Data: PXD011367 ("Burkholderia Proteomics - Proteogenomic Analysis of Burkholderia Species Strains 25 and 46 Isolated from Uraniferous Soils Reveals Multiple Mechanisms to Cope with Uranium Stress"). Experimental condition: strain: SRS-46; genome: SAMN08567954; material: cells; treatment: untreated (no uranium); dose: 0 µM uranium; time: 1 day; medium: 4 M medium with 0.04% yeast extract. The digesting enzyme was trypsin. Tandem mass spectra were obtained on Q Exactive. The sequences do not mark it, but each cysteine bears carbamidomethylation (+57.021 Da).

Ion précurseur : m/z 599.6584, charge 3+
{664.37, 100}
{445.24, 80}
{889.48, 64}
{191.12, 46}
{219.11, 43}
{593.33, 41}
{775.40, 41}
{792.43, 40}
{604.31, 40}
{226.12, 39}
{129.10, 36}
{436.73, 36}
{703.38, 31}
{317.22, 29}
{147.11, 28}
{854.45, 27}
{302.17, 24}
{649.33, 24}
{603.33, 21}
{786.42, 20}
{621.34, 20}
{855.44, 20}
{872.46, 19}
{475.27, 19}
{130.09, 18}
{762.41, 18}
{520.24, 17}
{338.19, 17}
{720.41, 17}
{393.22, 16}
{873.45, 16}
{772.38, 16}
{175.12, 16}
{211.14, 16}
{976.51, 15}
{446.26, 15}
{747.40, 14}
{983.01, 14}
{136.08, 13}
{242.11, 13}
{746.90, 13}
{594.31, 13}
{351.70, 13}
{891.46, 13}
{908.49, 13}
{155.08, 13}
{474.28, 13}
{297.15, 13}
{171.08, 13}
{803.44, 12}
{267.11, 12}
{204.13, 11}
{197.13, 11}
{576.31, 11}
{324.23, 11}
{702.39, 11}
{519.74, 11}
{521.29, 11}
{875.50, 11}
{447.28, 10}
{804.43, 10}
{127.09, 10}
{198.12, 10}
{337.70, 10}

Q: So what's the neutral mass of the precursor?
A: 1795.953 Da, calculated as (m/z − 1.00728) × 3.

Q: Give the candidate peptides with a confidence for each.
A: QLLHEVTSPQAFEGLK
P(correct): 99%
Could also be: none close

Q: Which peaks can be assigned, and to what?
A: 147.11 is y(1) +K; 317.22 is y(3) +GL; 446.26 is y(4) +E; 593.33 is y(5) +F; 664.37 is y(6) +A; 792.43 is y(7) +Q; 889.48 is y(8) +P; 445.24 is y(8)^2; 976.51 is y(9) +S; 621.34 is b(5); 720.41 is b(6) +V; 908.49 is b(8) +TS; 129.10 is y(1)-18; 130.09 is y(1)-17; 576.31 is y(5)-17; 775.40 is y(7)-17; 872.46 is y(8)-17; 436.73 is y(8)-17^2; 474.28 is b(4)-18; 475.27 is b(4)-17; 603.33 is b(5)-18; 604.31 is b(5)-17; 302.17 is b(5)-18^2; 702.39 is b(6)-18; 703.38 is b(6)-17; 351.70 is b(6)-18^2; 803.44 is b(7)-18; 804.43 is b(7)-17; 891.46 is b(8)-17; 594.31 is b(11)-17^2; 191.12 is internal-AF-28; 198.12 is internal-PQ-28; 219.11 is internal-AF; 226.12 is internal-PQ; 267.11 is internal-HE; 297.15 is internal-PQA

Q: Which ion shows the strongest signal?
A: Ion y(6) is the peak at m/z 664.37: the last 6 residues (AFEGLK), charge 1+.

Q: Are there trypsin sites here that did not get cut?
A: There are none.

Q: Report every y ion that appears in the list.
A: y1, y3, y4, y5, y6, y7, y8 and y9.

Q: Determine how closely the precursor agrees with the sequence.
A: The theoretical value, m/z 599.6562, yields a relative error of +3.6 ppm.